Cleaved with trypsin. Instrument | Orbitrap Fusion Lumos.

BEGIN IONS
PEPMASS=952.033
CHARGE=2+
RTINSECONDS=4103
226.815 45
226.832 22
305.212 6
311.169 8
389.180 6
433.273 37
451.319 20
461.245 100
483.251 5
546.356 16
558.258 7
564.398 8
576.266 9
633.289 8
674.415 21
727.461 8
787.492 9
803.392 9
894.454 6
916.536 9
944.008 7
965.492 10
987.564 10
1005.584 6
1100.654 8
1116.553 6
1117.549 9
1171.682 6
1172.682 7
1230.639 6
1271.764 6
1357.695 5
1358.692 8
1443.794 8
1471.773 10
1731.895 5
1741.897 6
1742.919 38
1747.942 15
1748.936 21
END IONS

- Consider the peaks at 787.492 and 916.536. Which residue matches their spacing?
  With a residue mass of 129.043, glutamate (E) matches the gap of 129.044.

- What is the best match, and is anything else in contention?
  [TMTpro]-QIQIEAIAVGN[Deamidated]GTAGR
Confidence in the match: 99%

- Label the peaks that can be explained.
  cleaved tag 305.212 | b1 433.273 | y5 461.245 | b2 546.356 | y6-18 558.258 | y6 576.266 | y7 633.289 | b3 674.415 | b4 787.492 | y9 803.392 | b5 916.536 | b6 987.564 | b7 1100.654 | y12 1116.553 | y12 iso1 1117.549 | b8 1171.682 | b8 iso1 1172.682 | y14 1357.695 | y14 iso1 1358.692

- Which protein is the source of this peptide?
  S1 motif domain-containing protein (Bd0954, Q6MPA5), residues 378 to 393.